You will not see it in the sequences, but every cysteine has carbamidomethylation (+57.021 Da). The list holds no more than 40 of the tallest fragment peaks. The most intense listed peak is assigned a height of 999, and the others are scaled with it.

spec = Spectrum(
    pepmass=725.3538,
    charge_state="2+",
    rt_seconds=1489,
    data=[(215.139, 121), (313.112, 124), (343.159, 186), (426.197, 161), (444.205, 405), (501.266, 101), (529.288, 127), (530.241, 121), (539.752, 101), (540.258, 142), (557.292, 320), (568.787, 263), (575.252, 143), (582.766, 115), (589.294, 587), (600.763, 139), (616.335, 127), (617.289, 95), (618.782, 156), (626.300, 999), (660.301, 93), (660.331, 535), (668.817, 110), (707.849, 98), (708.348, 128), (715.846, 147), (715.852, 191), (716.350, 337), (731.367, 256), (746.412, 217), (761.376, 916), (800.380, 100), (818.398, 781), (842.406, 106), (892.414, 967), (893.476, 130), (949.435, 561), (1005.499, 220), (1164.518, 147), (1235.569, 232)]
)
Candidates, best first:
- TLASQMSDAQLER	75%
- TIASQMSDAQLER	25%
Mass alone cannot separate the I and L versions.
Assigned peaks (top candidate):
m/z 616.335: y5
m/z 731.367: y6 +D
m/z 818.398: y7 +S
m/z 949.435: y8 +M
m/z 1164.518: y10 +SQ
m/z 582.766: y10++
m/z 1235.569: y11 +A
m/z 215.139: b2 +TL
m/z 501.266: b5 +ASQ
m/z 800.380: y7-H2O
m/z 530.241: y9-H2O++
m/z 716.350: prec-H2O++

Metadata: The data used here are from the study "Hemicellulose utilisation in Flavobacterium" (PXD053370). Organism of origin: Flavobacterium sp. F52. Conditions of this sample: material: whole cells; medium: minimal A medium with glucose. Peptides were produced with trypsin as the protease. The instrument used was Orbitrap Fusion.